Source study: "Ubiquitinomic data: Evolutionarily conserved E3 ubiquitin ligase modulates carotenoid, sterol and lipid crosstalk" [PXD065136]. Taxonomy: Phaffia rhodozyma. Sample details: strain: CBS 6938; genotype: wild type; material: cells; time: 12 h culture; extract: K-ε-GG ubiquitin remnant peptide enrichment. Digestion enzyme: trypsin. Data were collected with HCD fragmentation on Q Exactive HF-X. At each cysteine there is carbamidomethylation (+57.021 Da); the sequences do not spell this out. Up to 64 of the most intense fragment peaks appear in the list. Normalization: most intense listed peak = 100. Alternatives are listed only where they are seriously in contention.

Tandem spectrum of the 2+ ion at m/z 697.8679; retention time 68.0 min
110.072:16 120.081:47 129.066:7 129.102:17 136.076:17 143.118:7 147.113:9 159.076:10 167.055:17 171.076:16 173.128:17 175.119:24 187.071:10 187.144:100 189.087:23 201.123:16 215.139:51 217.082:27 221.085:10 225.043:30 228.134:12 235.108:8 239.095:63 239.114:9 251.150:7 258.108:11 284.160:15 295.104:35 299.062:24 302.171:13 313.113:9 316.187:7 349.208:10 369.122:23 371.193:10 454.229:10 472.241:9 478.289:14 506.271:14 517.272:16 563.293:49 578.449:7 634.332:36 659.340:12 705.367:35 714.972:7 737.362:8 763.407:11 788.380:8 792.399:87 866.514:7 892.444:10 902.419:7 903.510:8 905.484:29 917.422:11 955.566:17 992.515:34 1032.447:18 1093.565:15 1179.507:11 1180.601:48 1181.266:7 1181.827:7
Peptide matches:
1) TLSTSLSAAGPSFR (0.99)
Chemical formula: C60H99N17O21
Calculated monoisotopic mass: 1393.7201 Da
Explained intensity: 55%
Cleavages seen: 10 of 13
From protein: C2H2-type domain-containing protein (A0A0F7SL22)
Location: 505-518
Measured neutral mass: 1393.721 Da
Order not fixed by the main ion series: T1-L2, P11-F13
Peak annotations:
110.072 16 ?
120.081 47 imm F
129.066 7 internal AG
129.102 17 ?
136.076 17 ?
143.118 7 ?
147.113 9 ?
159.076 10 internal SA
167.055 17 ?
171.076 16 internal ST-H2O
173.128 17 internal LS-CO
175.119 24 y_1
187.071 10 ?
187.144 100 a_2
189.087 23 internal ST
201.123 16 internal LS
215.139 51 b_2
217.082 27 ?
221.085 10 ?
225.043 30 ?
228.134 12 ?
235.108 8 internal SF
239.095 63 ?
239.114 9 ?
251.150 7 ?
258.108 11 ?
284.160 15 b_3-H2O
295.104 35 ?
299.062 24 ?
302.171 13 b_3
313.113 9 ?
316.187 7 ?
349.208 10 ?
369.122 23 ?
371.193 10 ?
454.229 10 ?
472.241 9 b_5-H2O
478.289 14 ?
506.271 14 y_4
517.272 16 ?
563.293 49 y_5
578.449 7 ?
634.332 36 y_6
659.340 12 ?
705.367 35 y_7
714.972 7 ?
737.362 8 ?
763.407 11 ?
788.380 8 ?
792.399 87 y_8
866.514 7 ?
892.444 10 ?
902.419 7 ?
903.510 8 ?
905.484 29 y_9
917.422 11 ?
955.566 17 ?
992.515 34 y_10
1032.447 18 ?
1093.565 15 y_11
1179.507 11 ?
1180.601 48 y_12
1181.266 7 ?
1181.827 7 ?